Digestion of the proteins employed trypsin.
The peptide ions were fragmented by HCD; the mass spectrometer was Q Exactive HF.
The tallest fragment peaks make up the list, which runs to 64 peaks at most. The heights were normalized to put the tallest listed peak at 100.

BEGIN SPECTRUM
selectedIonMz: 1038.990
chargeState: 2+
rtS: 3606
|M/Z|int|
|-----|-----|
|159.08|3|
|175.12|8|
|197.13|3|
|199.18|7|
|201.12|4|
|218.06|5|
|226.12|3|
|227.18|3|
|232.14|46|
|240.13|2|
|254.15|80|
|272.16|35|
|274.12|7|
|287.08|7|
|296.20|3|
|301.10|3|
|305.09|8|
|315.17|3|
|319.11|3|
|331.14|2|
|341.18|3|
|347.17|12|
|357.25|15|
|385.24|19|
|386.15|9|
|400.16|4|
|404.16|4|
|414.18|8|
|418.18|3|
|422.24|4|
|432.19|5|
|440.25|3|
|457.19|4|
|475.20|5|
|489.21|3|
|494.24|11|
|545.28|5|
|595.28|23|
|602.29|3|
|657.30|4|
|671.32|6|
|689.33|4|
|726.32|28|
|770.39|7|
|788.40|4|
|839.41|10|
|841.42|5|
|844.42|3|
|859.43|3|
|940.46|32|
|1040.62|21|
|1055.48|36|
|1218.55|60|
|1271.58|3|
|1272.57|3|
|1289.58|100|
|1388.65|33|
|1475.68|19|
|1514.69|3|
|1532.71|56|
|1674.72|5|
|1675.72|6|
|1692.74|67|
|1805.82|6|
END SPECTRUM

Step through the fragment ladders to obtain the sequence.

The precursor ion (m/z 1038.990, charge 2+) has a neutral mass of 2075.965 Da.

We read the y series from the C-terminus, starting from water plus a proton (19.018):
y1 175.12: +156.10 = R
y2 232.14: +57.02 = G
y3 347.17: +115.03 = D
y4 494.24: +147.07 = F
y5 595.28: +101.04 = T
y6 726.32: +131.04 = M
y7 839.41: +113.09 = L/I
y8 940.46: +101.05 = T
y9 1055.48: +115.02 = D
y10 1218.55: +163.07 = Y
y11 1289.58: +71.03 = A
y12 1388.65: +99.07 = V
y13 1475.68: +87.03 = S
y14 1532.71: +57.03 = G
y15 1692.74: +160.03 = C(+57.02)
y16 1805.82: +113.08 = L/I
Gap between the last y ion and the whole peptide (MH+): 271.15 = a gap of unknown composition

The b ions, taken from the N-terminus, build up from a proton (1.007):
b2 159.08: +158.07 = a gap that may be A + S, or G + T (this step gives no order)
b3 272.16: +113.08 = L/I
b4 385.24: +113.08 = L/I
b5 545.28: +160.04 = C(+57.02)
b6 602.29: +57.01 = G
b7 689.33: +87.04 = S
b8 788.40: +99.07 = V
b9 859.43: +71.03 = A

These singly charged ions give only part of the sequence: (158.07 Da)LLC(cam)GSVAYDTLMTFDGR. L stands for leucine or isoleucine, which have the same mass.

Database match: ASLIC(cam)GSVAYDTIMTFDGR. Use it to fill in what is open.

- AS: calculated 158.069, observed 158.07
Peptide mass: 2075.966 Da (calculated).

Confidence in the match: very strong
Marked peaks:
159.08: b2
175.12: y1
199.18: int. LI-28
201.12: int. SL
218.06: int. C(cam)G
227.18: int. LI
232.14: y2
254.15: b3-18
272.16: b3
274.12: int. IC(cam)
287.08: int. C(cam)GS-18
305.09: int. C(cam)GS
315.17: int. GSVA
331.14: int. IC(cam)G
347.17: y3
357.25: a4
385.24: b4
404.16: int. C(cam)GSV
418.18: int. IC(cam)GS
494.24: y4
545.28: b5
595.28: y5
602.29: b6
671.32: b7-18
689.33: b7
726.32: y6
770.39: b8-18
788.40: b8
839.41: y7
841.42: b9-18
859.43: b9
940.46: y8
1055.48: y9
1218.55: y10
1271.58: y11-18
1272.57: y11-17
1289.58: y11
1388.65: y12
1475.68: y13
1514.69: y14-18
1532.71: y14
1674.72: y15-18
1675.72: y15-17
1692.74: y15
1805.82: y16